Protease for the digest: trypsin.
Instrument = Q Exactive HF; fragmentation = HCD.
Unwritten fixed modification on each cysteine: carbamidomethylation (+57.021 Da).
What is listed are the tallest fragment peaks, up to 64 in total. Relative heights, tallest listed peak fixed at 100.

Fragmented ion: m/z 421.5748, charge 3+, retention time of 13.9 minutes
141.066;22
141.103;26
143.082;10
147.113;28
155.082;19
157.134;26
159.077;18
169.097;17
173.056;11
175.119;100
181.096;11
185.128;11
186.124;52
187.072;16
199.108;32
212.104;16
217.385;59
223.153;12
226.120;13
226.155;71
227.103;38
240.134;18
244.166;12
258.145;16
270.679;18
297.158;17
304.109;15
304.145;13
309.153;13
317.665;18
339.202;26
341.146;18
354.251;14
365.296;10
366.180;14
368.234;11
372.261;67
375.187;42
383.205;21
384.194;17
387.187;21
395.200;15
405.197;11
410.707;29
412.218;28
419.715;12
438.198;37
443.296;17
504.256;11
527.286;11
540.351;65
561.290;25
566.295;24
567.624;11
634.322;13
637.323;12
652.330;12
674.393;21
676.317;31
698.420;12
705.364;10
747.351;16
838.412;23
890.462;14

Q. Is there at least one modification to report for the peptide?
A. Affirmative: acetylation on the N-terminus.

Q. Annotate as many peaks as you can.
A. y1 147.113, y3 372.261, y4 443.296, y5 540.351, y5(2+) 270.679, y7 698.420, b6 652.330, y3-H2O 354.251, b6-H2O 634.322, b6-H2O(2+) 317.665

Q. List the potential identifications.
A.
1) (+42.01)-PEPAKSAPAPKK, probability 85%
2) PEPAK(+42.01)SAPAPKK, probability 10%